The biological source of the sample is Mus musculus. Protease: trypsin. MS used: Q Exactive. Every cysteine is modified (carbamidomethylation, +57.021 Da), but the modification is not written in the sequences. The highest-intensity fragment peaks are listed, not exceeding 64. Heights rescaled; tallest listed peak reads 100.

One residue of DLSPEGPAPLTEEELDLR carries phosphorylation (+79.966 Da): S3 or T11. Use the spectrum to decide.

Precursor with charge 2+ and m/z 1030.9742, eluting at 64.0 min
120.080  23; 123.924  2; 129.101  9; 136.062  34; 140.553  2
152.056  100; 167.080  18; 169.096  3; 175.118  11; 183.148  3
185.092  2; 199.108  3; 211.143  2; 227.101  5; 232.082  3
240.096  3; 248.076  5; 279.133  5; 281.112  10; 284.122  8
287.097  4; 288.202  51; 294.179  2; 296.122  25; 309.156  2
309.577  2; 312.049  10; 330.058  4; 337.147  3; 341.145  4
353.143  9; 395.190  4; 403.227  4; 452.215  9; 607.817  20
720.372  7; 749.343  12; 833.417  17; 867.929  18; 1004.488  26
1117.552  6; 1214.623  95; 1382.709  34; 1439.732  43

With the modification at S3, the peptide reads DLS[Phospho]PEGPAPLTEEELDLR. Fits S3, not T11: y10 at 1214.623, y12 at 1382.709 and y13 at 1439.732.

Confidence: 99%
Fragment ions: [(169.096, "int(PA)"), (175.118, "y1"), (183.148, "int(PL-CO)"), (199.108, "int(PE-CO)"), (211.143, "int(PL)"), (227.101, "int(PE)"), (284.122, "int(PEG)"), (288.202, "y2"), (395.190, "b4-H3PO4"), (403.227, "y3"), (452.215, "int(PEGPA)"), (607.817, "y10^2"), (720.372, "y13^2"), (749.343, "b8-H3PO4"), (833.417, "y15^2"), (867.929, "y16-H3PO4^2"), (1004.488, "y8"), (1214.623, "y10"), (1382.709, "y12"), (1439.732, "y13")]